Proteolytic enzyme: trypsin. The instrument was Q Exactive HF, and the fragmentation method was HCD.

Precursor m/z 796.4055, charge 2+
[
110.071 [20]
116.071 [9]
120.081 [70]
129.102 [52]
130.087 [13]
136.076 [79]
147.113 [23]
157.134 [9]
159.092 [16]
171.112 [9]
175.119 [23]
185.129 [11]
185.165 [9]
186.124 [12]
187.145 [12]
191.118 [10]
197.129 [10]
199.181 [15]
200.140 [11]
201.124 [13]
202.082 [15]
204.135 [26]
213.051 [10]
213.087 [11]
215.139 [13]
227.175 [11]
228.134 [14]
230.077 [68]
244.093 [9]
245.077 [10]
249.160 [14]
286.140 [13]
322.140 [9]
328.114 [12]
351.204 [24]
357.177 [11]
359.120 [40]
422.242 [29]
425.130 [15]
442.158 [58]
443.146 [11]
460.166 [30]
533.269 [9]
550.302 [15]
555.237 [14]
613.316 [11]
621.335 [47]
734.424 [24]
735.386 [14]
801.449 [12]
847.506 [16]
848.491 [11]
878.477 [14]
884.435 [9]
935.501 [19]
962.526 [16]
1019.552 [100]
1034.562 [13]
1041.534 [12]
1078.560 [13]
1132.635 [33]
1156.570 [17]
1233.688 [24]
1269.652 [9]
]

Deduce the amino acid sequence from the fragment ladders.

At charge 2+, a precursor m/z of 796.4055 gives a neutral mass of 1590.796 Da.

y ladder, read from the C-terminal end, beginning with water plus a proton (19.018):
y1 147.113: +128.095 = K
y2 204.135: +57.022 = G
y3 351.204: +147.069 = F
y4 422.242: +71.038 = A
y5 550.302: +128.060 = Q
y6 621.335: +71.033 = A
y7 734.424: +113.089 = L/I
y8 847.506: +113.082 = L/I
y9 962.526: +115.020 = D
y10 1019.552: +57.026 = G
y11 1132.635: +113.083 = L/I
y12 1233.688: +101.053 = T
Whole peptide (MH+) minus the last y ion: 358.12 = an unassigned stretch

b series, N-terminal residue first, counted from a proton (1.007):
b2 230.077: +229.070 = a gap that could be D + N
b3 359.120: +129.043 = E
b4 460.166: +101.046 = T

That gives <gap 229.070>ETLGDLLAQAFGK; these steps do not settle the rest. L is written for L/I.

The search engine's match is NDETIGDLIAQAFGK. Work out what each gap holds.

ND weighs 229.070, for the gap of 229.070.
Total: 1590.789 Da calculated, 1590.796 Da from the precursor.

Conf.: near certain, 99%
Ion assignments: 120.081 imm(F), 129.102 y1-H2O, 130.087 y1-NH3, 147.113 y1, 157.134 int IA-CO, 171.112 int IG, 185.129 int IA, 186.124 y2-H2O, 187.145 int TI-CO, 197.129 int TI-H2O, 199.181 int LI-CO, 202.082 a2, 204.135 y2, 213.051 b2-NH3, 215.139 int TI, 227.175 int LI, 230.077 b2, 245.077 int DE, 286.140 int IGD, 351.204 y3, 359.120 b3, 422.242 y4, 442.158 b4-H2O, 443.146 b4-NH3, 460.166 b4, 533.269 y5-NH3, 550.302 y5, 555.237 b5-H2O, 621.335 y6, 734.424 y7, 847.506 y8, 962.526 y9, 1019.552 y10, 1132.635 y11, 1233.688 y12